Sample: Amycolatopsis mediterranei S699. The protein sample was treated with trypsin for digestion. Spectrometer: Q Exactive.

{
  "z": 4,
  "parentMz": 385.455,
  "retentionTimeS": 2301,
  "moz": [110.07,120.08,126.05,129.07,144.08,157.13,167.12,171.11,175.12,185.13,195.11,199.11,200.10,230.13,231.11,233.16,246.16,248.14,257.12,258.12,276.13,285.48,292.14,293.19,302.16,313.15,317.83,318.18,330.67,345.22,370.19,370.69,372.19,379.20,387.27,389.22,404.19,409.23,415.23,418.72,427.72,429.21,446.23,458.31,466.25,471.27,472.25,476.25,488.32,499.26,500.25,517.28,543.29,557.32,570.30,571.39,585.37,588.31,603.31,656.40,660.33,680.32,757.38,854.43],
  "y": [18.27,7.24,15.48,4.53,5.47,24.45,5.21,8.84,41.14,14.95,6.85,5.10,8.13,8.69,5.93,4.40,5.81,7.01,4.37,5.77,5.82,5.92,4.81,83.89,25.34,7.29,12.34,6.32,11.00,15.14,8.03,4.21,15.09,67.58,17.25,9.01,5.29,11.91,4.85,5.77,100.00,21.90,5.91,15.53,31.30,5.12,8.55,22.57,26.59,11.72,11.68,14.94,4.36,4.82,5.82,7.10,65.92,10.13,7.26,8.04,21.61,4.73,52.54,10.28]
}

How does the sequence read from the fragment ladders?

In neutral form, the 4+ precursor at m/z 385.455 has a mass of 1537.791 Da.

y ladder (C-terminus first), start = water + proton (19.018):
y1 175.12: +156.10 = R
y3 409.23: +234.11 = maybe A + Y, or F + S, or H + P; order not shown
y4 466.25: +57.02 = G
y5 603.31: +137.06 = H
y6 660.33: +57.02 = G
y7 757.38: +97.05 = P
y8 854.43: +97.05 = P
MH+ exceeds the last y ion by 684.37, corresponding to residues not identified by this step

The b series goes from the N-terminus, and its starting value is a proton (1.007):
b2 276.13: +275.12 = maybe F + Q, or K + M(+15.99); order not shown
b3 389.22: +113.09 = L/I
b4 446.23: +57.01 = G
b5 517.28: +71.05 = A
b6 588.31: +71.03 = A

b 588.31 plus y 854.43 differs from the neutral mass plus two protons by 97.07 = P

Together the steps give <275.12>LGAAPPPGHG<234.11>R, with each open stretch written as its mass. Any L could be I.

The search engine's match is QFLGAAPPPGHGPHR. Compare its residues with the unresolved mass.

- QF: calculated 275.127, observed 275.12
- PH: calculated 234.112, observed 234.11
The peptide's calculated mass is 1537.790 Da.

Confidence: almost certain
Annotated peaks: 110.07 -> immonium H, 120.08 -> immonium F, 129.07 -> internal GA, 167.12 -> internal PP-CO, 171.11 -> internal LG, 175.12 -> y1, 195.11 -> internal PP, 200.10 -> internal GAA, 248.14 -> a2, 258.12 -> b2-H2O, 276.13 -> b2, 285.48 -> y8^3, 292.14 -> internal PGH, 302.16 -> y5^2, 317.83 -> y9^3, 330.67 -> y6^2, 372.19 -> b3-NH3, 379.20 -> y7^2, 389.22 -> b3, 409.23 -> y3, 427.72 -> y8^2, 429.21 -> b4-NH3, 446.23 -> b4, 466.25 -> y4, 476.25 -> y9^2, 499.26 -> b5-H2O, 500.25 -> b5-NH3, 517.28 -> b5, 570.30 -> b6-H2O, 588.31 -> b6, 603.31 -> y5, 660.33 -> y6, 757.38 -> y7, 854.43 -> y8